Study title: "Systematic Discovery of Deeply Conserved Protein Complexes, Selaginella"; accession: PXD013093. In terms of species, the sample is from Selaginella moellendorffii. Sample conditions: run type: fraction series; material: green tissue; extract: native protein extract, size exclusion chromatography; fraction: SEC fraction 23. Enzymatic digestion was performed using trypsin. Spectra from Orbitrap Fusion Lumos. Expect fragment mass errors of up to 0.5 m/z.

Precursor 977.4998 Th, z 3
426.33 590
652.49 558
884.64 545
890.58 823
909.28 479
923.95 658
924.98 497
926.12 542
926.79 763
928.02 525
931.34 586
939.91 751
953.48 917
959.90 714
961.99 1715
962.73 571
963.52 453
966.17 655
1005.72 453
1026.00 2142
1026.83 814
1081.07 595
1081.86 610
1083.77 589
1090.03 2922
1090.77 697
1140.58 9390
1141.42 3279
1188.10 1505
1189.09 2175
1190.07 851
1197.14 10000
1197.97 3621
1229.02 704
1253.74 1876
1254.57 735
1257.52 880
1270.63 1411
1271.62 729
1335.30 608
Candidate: FDYILTQQAFVSVDAGAPLDKELFDK [probable]
Formula: C136H204N30O42
Error: +0.9 ppm
Neutral mass: 2929.478 Da
Fragment matches:
426.33 590 [b3]
652.49 558 [n/a]
884.64 545 [n/a]
890.58 823 [y24 3+]
909.28 479 [n/a]
923.95 658 [n/a]
924.98 497 [n/a]
926.12 542 [y17 2+]
926.79 763 [n/a]
928.02 525 [n/a]
931.34 586 [n/a]
939.91 751 [n/a]
953.48 917 [b18-H2O 2+]
959.90 714 [n/a]
961.99 1715 [y18 2+]
962.73 571 [b18 2+]
963.52 453 [n/a]
966.17 655 [n/a]
1005.72 453 [n/a]
1026.00 2142 [y19 2+]
1026.83 814 [n/a]
1081.07 595 [n/a]
1081.86 610 [n/a]
1083.77 589 [n/a]
1090.03 2922 [y20 2+]
1090.77 697 [n/a]
1140.58 9390 [n/a]
1141.42 3279 [n/a]
1188.10 1505 [y22-NH3 2+ or y22-H2O 2+]
1189.09 2175 [n/a]
1190.07 851 [n/a]
1197.14 10000 [n/a]
1197.97 3621 [n/a]
1229.02 704 [n/a]
1253.74 1876 [n/a]
1254.57 735 [n/a]
1257.52 880 [n/a]
1270.63 1411 [n/a]
1271.62 729 [n/a]
1335.30 608 [n/a]